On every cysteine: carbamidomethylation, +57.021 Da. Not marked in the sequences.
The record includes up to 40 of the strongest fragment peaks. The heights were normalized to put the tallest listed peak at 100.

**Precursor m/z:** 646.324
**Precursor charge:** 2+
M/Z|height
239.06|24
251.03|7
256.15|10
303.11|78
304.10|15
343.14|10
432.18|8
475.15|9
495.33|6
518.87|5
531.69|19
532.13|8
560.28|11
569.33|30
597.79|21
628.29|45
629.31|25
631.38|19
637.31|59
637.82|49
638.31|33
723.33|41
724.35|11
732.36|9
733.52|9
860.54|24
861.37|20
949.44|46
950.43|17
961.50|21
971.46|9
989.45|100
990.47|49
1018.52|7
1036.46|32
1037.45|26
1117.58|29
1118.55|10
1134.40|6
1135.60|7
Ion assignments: 303.11 -> y(2) +QR | 432.18 -> y(3) +E | 560.28 -> y(4) +Q | 723.33 -> y(5) +Y | 949.44 -> y(7) +PE | 475.15 -> y(7)^2+ | 1036.46 -> y(8) +S | 518.87 -> y(8)^2+ | 256.15 -> b(2) +VR | 343.14 -> b(3) +S | 569.33 -> b(5) +PE | 732.36 -> b(6) +Y | 860.54 -> b(7) +Q | 989.45 -> b(8) +E | 495.33 -> b(8)^2+ | 1117.58 -> b(9) +Q | 1018.52 -> y(8)-H2O | 239.06 -> b(2)-NH3 | 971.46 -> b(8)-H2O | 961.50 -> a(8) | 637.31 -> p-H2O^2+ | 724.35 -> y(5) isotope | 950.43 -> y(7) isotope | 990.47 -> b(8) isotope | 1037.45 -> y(8) isotope | 1118.55 -> b(9) isotope
Suggested sequence: VRSPEYQEQR
Certainty: high
Elemental formula: C54H86N18O19; Intensity explained: 71%; Bond coverage: 7 of 9; From protein: RNA polymerase sigma factor RpoD (rpoD, A0A1E7YWU9); Organism: Acidithiobacillus caldus; Precursor neutral mass: 1290.633 Da

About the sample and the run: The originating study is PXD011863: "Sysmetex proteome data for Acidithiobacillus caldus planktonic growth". Sample source (organism): Acidithiobacillus caldus. Sample conditions: material: planktonic cells. Digestion protease: trypsin. Instrument = LTQ Orbitrap Elite. The fragment scans are low resolution (about ±0.5 m/z).